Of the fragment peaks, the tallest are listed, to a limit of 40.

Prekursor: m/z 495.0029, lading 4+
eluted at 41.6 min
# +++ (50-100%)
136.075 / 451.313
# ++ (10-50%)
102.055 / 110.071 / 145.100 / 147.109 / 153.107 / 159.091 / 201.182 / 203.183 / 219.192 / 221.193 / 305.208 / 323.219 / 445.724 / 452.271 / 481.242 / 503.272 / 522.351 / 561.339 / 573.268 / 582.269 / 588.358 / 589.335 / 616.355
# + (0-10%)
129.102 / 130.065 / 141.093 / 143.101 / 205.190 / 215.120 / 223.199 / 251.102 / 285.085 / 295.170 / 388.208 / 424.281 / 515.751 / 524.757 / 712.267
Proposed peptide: (itraq8)-FHWDASDYEAK(itraq8)
Reliability: very strong
Competing matches: none
Modifications: an iTRAQ 8-plex tag on the N-terminus and an iTRAQ 8-plex tag on K11
Chemical formula: C77[13C]14H129N21[15N]2O26
Intensity explained: 69%
Bond coverage: 9 of 10
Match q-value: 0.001
Species: Trichinella pseudospiralis
Precursor neutral mass: 1975.982 Da
Explained peaks: 102.055 -> imm(E), 110.071 -> imm(H), 136.075 -> imm(Y), 159.091 -> imm(W), 295.170 -> b2(2+), 305.208 -> cleaved tag, 388.208 -> b3(2+), 424.281 -> a1, 445.724 -> b4(2+), 451.313 -> y1, 452.271 -> b1, 481.242 -> b5(2+), 515.751 -> b6-H2O(2+), 522.351 -> y2, 524.757 -> b6(2+), 561.339 -> a2, 573.268 -> b7-H2O(2+), 582.269 -> b7(2+), 589.335 -> b2

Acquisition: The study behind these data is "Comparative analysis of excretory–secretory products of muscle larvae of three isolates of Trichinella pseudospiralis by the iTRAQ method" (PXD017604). Organism of origin: Trichinella pseudospiralis. Excretory-secretory products of muscle larvae from three geographic isolates of Trichinella pseudospiralis (Russia, USA, Australia) were compared by iTRAQ-based quantitative proteomics. Each isolate was labelled with two iTRAQ channels, and all six were pooled, so every run holds all isolates. Sample details: material: excretory-secretory products of muscle larvae; time: muscle larva stage; isolates mixed: USA, Australia, Russia (2 channels each). The digestion used trypsin. Source instrument: Q Exactive.